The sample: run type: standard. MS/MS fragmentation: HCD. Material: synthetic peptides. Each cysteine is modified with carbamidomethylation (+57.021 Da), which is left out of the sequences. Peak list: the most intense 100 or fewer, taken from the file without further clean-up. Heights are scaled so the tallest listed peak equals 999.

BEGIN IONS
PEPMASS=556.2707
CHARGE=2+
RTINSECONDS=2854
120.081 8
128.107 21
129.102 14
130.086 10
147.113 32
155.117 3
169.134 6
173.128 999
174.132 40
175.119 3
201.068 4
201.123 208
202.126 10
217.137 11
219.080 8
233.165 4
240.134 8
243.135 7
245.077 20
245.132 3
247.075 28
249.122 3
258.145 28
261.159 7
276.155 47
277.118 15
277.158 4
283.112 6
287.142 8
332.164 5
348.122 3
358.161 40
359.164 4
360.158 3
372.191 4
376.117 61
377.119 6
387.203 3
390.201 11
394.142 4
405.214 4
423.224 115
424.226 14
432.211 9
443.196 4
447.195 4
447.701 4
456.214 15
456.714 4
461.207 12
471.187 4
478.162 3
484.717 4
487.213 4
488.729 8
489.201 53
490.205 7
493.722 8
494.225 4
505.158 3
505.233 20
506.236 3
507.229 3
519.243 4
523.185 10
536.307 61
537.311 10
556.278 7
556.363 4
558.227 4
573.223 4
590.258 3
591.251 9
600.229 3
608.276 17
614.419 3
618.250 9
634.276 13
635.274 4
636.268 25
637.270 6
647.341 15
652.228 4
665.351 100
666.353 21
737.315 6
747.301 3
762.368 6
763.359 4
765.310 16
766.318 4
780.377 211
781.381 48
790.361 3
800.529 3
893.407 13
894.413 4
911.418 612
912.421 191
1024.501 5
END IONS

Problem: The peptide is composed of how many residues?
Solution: 9 residues in total.

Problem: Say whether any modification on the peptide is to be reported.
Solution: Negative.

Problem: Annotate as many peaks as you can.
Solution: 147.113 = y1, 276.155 = y2, 423.224 = y3, 536.307 = y4, 665.351 = y5, 780.377 = y6, 911.418 = y7, 456.214 = y7(2+), 1024.501 = y8, 201.123 = b2, 332.164 = b3, 447.195 = b4, 129.102 = y1-H2O, 130.086 = y1-NH3, 258.145 = y2-H2O, 405.214 = y3-H2O, 647.341 = y5-H2O, 762.368 = y6-H2O, 893.407 = y7-H2O, 447.701 = y7-NH3(2+), 558.227 = b5-H2O, 173.128 = a2, 217.137 = int. IM-CO, 219.080 = int. MD-CO, 233.165 = int. LF-CO, 243.135 = int. EL, 245.077 = int. DE, 245.132 = int. IM, 247.075 = int. MD, 249.122 = int. FE-CO, 261.159 = int. LF, 277.118 = int. FE, 358.161 = int. DEL, 360.158 = int. IMD, 372.191 = int. ELF-H2O, 376.117 = int. MDE, 390.201 = int. ELF, 489.201 = int. IMDE, 505.233 = int. DELF, 519.243 = int. ELFE, 120.081 = Imm-F, 174.132 = a2 M+1, 202.126 = b2 M+1, 277.158 = y2 M+1, 359.164 = int. DEL M+1, 377.119 = int. MDE M+1, 424.226 = y3 M+1, 456.714 = y7(2+) M+1, 490.205 = int. IMDE M+1, 506.236 = int. DELF M+1, 537.311 = y4 M+1, 666.353 = y5 M+1, 781.381 = y6 M+1, 894.413 = y7-H2O M+1, 912.421 = y7 M+1

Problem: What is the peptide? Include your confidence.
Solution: {"SIMDELFEK": "very strong, 99%"}

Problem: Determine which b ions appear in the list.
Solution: b2, b3 and b4.

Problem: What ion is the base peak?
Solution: That's a2 at m/z 173.128, in other words the first 2 residues (SI), charge 1+, minus CO.

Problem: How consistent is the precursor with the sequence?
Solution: Error in ppm: +0.1 (calculated m/z 556.2706).

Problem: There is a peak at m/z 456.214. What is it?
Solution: The annotation at m/z 456.214 is y7(2+), which stands for the last 7 residues (MDELFEK), charge 2+.